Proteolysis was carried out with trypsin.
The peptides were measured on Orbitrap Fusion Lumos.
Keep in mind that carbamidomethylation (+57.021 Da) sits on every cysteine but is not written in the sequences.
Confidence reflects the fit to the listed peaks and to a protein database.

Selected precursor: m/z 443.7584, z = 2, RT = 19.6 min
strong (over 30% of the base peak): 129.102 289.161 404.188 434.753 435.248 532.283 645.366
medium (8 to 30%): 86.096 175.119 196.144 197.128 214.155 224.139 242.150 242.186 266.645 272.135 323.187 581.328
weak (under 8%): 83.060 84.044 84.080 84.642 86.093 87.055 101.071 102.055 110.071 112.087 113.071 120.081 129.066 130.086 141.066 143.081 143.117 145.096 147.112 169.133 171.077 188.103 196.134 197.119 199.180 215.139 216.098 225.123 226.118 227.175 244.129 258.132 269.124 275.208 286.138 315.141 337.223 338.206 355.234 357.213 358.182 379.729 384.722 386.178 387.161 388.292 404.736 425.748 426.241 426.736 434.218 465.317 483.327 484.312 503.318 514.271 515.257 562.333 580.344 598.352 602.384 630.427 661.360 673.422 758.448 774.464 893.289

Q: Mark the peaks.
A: 289.161 y2, 404.188 y3, 435.248 precursor-NH3(2+), 434.753 precursor-H2O(2+), 645.366 y5, 532.283 y4, 214.155 a2, 86.096 L/I immonium, 224.139 b2-H2O, 175.119 y1, 242.150 b2, 581.328 b5-NH3, 323.187 y5(2+), 266.645 y4(2+), 242.186 internal LK, 272.135 y2-NH3, 337.223 b3-H2O, 84.080 K-NH3 immonium, 258.132 y4-NH3(2+), 379.729 y6(2+), 580.344 b5-H2O, 387.161 y3-NH3, 225.123 b2-NH3, 101.071 a1, 355.234 b3, 465.317 b4-H2O, 112.087 R-NH3 immonium, 199.180 internal LL-CO, 84.044 Q-NH3 immonium, 758.448 y6, 386.178 y3-H2O, 515.257 y4-NH3, 514.271 y4-H2O, 598.352 b5, 357.213 internal LKD, 338.206 b3-NH3, 87.055 N immonium, 227.175 internal LL, 244.129 internal KD, 483.327 b4

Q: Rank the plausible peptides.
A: QLLKDNR
Chance of being right: 99%

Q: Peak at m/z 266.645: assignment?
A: The ion observed at m/z 266.645 is y4(2+). It represents the last 4 residues (KDNR), charge 2+.

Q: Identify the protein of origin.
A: Outer membrane protein Omp28 (CTM58_08620, A0A2M8TW29), residues 179 to 185 (shared; other genes: 1).

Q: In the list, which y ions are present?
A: y1, y2, y3, y4, y5 and y6.